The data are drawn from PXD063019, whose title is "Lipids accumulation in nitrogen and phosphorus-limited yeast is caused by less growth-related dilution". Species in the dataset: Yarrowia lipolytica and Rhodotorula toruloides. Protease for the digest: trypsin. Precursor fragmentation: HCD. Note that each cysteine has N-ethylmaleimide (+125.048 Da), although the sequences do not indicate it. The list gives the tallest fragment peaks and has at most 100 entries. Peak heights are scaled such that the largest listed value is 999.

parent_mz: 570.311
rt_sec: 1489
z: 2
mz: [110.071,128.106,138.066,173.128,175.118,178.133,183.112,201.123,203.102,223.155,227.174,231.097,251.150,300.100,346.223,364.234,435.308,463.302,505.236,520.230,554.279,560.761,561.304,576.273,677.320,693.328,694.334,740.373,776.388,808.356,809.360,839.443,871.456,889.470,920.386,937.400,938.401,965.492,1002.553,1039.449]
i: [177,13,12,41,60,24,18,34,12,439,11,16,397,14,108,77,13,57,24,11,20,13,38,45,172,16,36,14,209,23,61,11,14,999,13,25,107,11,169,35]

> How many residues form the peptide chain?
Length: 10 residues.

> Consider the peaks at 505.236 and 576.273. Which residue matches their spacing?
For a gap of 71.037, the match is alanine (A), with residue mass 71.037.

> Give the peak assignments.
110.07: immonium H, 173.13: int. VT-CO, 175.12: y1, 183.11: int. VT-H2O, 201.12: int. VT, 223.16: a2, 227.17: int. IL, 251.15: b2, 346.22: b3-H2O, 364.23: b3, 435.31: a4, 463.30: b4, 505.24: y4, 561.30: precursor-H2O^2, 576.27: y5, 677.32: y6, 776.39: y7, 871.46: y8-H2O, 889.47: y8, 1002.55: y9

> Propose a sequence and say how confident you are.
HILVTASQDR
How sure: near certain
Alternatives: nothing close

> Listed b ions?
b2, b3 and b4.

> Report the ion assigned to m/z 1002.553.
The peak at m/z 1002.553 is y9: the last 9 residues (ILVTASQDR), charge 1+.